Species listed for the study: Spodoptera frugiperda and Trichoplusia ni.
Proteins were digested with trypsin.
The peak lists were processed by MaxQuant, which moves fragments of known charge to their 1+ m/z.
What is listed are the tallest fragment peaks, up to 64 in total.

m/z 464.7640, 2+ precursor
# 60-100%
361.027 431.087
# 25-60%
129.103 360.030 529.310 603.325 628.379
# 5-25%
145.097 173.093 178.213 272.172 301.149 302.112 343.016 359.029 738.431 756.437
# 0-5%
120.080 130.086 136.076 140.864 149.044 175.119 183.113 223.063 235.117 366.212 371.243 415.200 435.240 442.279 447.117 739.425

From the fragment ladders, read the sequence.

The precursor's neutral mass is 927.513 Da, given m/z 464.7640 and charge 2+.

We read the y series from the C-terminus, starting from water plus a proton (19.018):
y1 175.119: +156.101 = R
y2 272.172: +97.053 = P
y3 371.243: +99.071 = V
y4 442.279: +71.036 = A
y5 529.310: +87.031 = S
y6 628.379: +99.069 = V
y7 756.437: +128.058 = Q
Spacing between the final y ion and MH+: 172.08 = perhaps A + T (order unknown)

b ladder from the N-terminus, baseline proton = 1.007:
b2 173.093: +172.086 = perhaps A + T (order unknown)
b3 301.149: +128.056 = Q

These steps get as far as (172.086 Da)QVSAVPR, leaving the gaps open.

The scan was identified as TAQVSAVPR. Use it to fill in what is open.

172.086: TA, 172.085 by calculation
Calculated mass 927.514 Da; observed 927.513 Da.

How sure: 0.99
Peak labels: {"a_2": 145.10, "b_2": 173.09, "y_1": 175.12, "y_2": 272.17, "b_3": 301.15, "y_3": 371.24, "y_4": 442.28, "y_5": 529.31, "y_6": 628.38, "y_7-H2O": 738.43, "y_7": 756.44}